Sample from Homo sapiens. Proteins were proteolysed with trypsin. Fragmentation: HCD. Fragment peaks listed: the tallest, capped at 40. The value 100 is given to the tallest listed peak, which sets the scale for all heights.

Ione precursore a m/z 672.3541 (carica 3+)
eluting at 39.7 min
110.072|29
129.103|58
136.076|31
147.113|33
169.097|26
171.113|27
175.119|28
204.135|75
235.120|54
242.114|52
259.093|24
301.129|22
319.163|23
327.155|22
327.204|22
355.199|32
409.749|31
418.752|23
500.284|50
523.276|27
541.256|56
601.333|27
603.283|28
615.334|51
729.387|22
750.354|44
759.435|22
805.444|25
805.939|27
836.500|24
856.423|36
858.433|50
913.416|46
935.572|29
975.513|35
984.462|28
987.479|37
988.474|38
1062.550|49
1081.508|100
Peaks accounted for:
imm. H	110.072
y1-H2O	129.103
imm. Y	136.076
y1	147.113
y2	204.135
y3	319.163
y16³⁺	615.334
y14²⁺	805.444
y14²⁺ iso1	805.939
y8	856.423
Leading candidate: GNPHLLVKYHSGFFVDGK [90%]
Modifications: none
Precursor mass error: -1.0 ppm
Bonds covered: 6 of 17
Observed mass: 2014.040 Da
Order not shown by the fragments: G1-N2, P3-H4, L5-H10, S11-V15